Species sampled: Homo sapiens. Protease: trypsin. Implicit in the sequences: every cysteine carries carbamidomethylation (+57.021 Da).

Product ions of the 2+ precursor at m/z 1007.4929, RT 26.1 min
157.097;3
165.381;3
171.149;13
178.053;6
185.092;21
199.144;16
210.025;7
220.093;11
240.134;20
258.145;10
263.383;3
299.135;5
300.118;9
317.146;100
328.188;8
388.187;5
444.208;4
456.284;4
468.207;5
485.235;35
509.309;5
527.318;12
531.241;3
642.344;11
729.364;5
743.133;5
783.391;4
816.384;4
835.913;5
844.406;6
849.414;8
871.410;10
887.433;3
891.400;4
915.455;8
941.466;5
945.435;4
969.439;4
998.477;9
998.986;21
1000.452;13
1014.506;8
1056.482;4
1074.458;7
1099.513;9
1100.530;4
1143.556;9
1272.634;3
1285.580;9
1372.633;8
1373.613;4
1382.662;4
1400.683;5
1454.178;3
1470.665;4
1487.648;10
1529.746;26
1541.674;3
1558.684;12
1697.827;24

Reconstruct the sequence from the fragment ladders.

Precursor at m/z 1007.4929 and 2+, hence neutral mass 2012.971 Da.

Starting from water plus a proton (19.018), the y series reads from the C-terminus:
y2 220.093: +201.075 = perhaps N + S (order unknown)
y3 317.146: +97.053 = P
y4 388.187: +71.041 = A
y5 485.235: +97.048 = P
y(n) 871.410: +386.175 = a gap of unknown composition
y(n) 1000.452: +129.042 = E
y(n) 1099.513: +99.061 = V
y(n) 1285.580: +186.067 = W
y(n) 1487.648: +202.068 = perhaps A + M, or D + S (order unknown)
y(n) 1558.684: +71.036 = A
What is left from the last y ion to MH+: 455.29 = a gap of unknown composition

b series (read from the N-terminus; start 1.007, a proton):
b2 199.144: +198.137 = a gap consistent with V + V
b3 328.188: +129.044 = E
b4 456.284: +128.096 = K
b5 527.318: +71.034 = A
b6 642.344: +115.026 = D
b7 729.364: +87.020 = S
b8 915.455: +186.091 = W
b9 1014.506: +99.051 = V
b10 1143.556: +129.050 = E
b12 1400.683: +257.127 = perhaps A + W, or E + K (order unknown)
b(n) 1697.827: +297.144 = a gap of unknown composition
What remains between the final b ion and the whole peptide (MH+, less water)? 298.14 = a gap of unknown composition

b 1400.683 plus y 485.235 differs from the neutral mass plus two protons by 129.07 = E

Combined: {198.137}EKADSWVE{257.127}EPAP{201.075}. These steps give only the mass of each gap.

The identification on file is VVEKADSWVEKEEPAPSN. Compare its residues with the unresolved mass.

VV weighs 198.137, for the gap of 198.137.
KE weighs 257.138, for the gap of 257.127.
SN weighs 201.075, for the gap of 201.075.
Total: 2012.969 Da calculated, 2012.971 Da from the precursor.

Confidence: 0.99
Peak identities:
- int. PS-CO, 157.097
- a2, 171.149
- int. PS, 185.092
- b2, 199.144
- y2, 220.093
- int. EK-H2O, 240.134
- int. EK, 258.145
- y3-H2O, 299.135
- y3-NH3, 300.118
- y3, 317.146
- b3, 328.188
- y4, 388.187
- int. EKAD, 444.208
- b4, 456.284
- y5-NH3, 468.207
- y5, 485.235
- b5-H2O, 509.309
- b5, 527.318
- b6, 642.344
- b7, 729.364
- b15++, 849.414
- y8, 871.410
- b8, 915.455
- b17++, 941.466
- p-H2O++, 998.477
- p-NH3++, 998.986
- y9, 1000.452
- b9, 1014.506
- y10, 1099.513
- b10, 1143.556
- y11, 1285.580
- y12, 1372.633
- b12, 1400.683
- y13-NH3, 1470.665
- y13, 1487.648
- b13, 1529.746
- y14-NH3, 1541.674
- y14, 1558.684
- b15, 1697.827